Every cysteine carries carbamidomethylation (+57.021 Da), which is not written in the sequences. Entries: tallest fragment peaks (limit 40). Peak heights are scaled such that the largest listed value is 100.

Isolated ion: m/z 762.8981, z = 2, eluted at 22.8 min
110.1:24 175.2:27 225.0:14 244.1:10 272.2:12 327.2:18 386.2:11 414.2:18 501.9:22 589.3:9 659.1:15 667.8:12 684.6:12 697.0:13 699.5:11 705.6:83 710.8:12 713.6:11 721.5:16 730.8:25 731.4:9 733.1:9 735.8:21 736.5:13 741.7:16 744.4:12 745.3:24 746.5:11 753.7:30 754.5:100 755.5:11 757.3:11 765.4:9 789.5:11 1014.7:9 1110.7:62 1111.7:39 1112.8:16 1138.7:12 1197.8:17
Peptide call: DRDIHVLSNSVNR (99%)
PTMs: none
Calculated monoisotopic mass: 1523.7805 Da
Matched intensity: 25%
Bond coverage: 6 of 12
From protein: Uncharacterized protein (TGME49_277710, S8ESZ0)
Protein positions: 403-415
Protein's organism: Toxoplasma gondii
Ions assigned:
- 175.2: y1+
- 589.3: y5+
- 789.5: y7+
- 1138.7: y10+
- 705.6: y12++
- 272.2: b2+
- 736.5: b6+
- 244.1: a2+
- 110.1: imm H

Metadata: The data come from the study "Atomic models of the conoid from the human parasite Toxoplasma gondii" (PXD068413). This one is from Toxoplasma gondii. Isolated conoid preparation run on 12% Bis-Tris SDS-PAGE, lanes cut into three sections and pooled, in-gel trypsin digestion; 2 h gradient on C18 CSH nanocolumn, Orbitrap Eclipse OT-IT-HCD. The protease used was trypsin. Mass spectrometer: Orbitrap Eclipse. MS2 resolution: low (0.5 m/z tolerance).